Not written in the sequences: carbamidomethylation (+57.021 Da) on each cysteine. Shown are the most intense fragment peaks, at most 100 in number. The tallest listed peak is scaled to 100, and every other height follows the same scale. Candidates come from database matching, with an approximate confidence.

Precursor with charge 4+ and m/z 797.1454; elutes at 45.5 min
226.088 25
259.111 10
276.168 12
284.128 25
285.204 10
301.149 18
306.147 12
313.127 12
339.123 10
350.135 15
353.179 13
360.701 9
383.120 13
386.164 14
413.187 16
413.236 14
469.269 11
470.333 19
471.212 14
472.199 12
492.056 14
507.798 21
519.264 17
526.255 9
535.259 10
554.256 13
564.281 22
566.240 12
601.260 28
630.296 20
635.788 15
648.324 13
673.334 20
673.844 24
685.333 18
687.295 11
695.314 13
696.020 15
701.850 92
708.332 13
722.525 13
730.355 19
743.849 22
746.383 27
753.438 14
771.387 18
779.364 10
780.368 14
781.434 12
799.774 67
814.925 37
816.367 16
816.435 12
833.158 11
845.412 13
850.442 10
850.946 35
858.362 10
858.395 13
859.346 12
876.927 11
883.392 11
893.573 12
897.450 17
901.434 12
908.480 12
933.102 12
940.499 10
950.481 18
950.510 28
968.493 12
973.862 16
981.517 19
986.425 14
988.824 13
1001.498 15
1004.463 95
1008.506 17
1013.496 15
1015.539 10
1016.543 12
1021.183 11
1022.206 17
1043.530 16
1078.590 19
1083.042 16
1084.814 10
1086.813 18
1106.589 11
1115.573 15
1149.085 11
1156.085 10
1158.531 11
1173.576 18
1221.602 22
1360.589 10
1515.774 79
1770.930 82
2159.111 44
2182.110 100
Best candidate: KFEQNVEEPADQAALLGLYGHLEDELEK (fairly high, 90%)
PTMs: none
Intensity explained: 37%
Backbone bonds with an ion: 12 of 27
Protein match: LasT-family rRNA methylase (CCNA_02605, A0A0H3CB27)
Position in protein: 175-202
Observed mass: 3184.552 Da
Residues the ladder does not order: K1-F2, E3-V6, P9-Q12, L18-Y19, G20-H21, L22-E25, L26-K28
Fragment matches: 276.168: b2, 526.255: y9-H2O^2, 535.259: y9^2, 554.256: internal PADQAA, 630.296: b5-NH3, 635.788: b11-NH3^2, 673.334: y11^2, 701.850: y12^2, 708.332: b12^2, 743.849: b13^2, 746.383: b6, 779.364: b14^2, 814.925: y14^2, 850.442: y15^2, 858.395: b7-NH3, 933.102: b25^3, 968.493: b18-H2O^2, 1004.463: b8, 1083.042: y20-NH3^2, 1156.085: b21^2, 1515.774: y13, 1770.930: y16, 2182.110: y20

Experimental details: In terms of species, the sample is from Caulobacter vibrioides NA1000. Conditions of this sample: strain: NA1000; material: whole cells. Proteins were cut into peptides with trypsin. Instrument: timsTOF Pro.